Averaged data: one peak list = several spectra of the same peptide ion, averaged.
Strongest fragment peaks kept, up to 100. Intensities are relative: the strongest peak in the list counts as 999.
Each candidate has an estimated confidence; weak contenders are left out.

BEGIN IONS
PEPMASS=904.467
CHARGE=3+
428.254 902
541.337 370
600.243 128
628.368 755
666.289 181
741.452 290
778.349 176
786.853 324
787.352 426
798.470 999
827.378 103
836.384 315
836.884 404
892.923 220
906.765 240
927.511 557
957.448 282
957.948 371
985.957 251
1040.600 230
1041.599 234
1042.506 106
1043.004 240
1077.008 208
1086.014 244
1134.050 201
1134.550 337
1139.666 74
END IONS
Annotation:
ion	m/z
y4	428.254
y5	541.337
b10-H2O^2	600.243
y6	628.368
y7	741.452
b13-NH3^2	778.349
b13^2	786.853
b13^2 iso1	787.352
y8	798.470
b14-H2O^2	827.378
b14^2	836.384
b14^2 iso1	836.884
b15^2	892.923
y9	927.511
b16^2	957.448
b16^2 iso1	957.948
b17^2	985.957
y10	1040.600
y10 iso1	1041.599
b18^2	1042.506
b18^2 iso1	1043.004
b19-H2O^2	1077.008
b19^2	1086.014
b20-NH3^2	1134.050
b20-NH3^2 iso1	1134.550
y11	1139.666
Call: QC[Carbamidomethyl]HTC[Carbamidomethyl]LQTSTLLEVLEGLSIPGVR [90%]
Formula: C115H195N33O38S2; Theoretical neutral mass: 2710.3782 Da; Share of listed intensity explained: 95%; Stretches of unproven order: Q1-E13, P21-R24

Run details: Sample species: Zea mays. Tandem mass spectra were obtained by CID.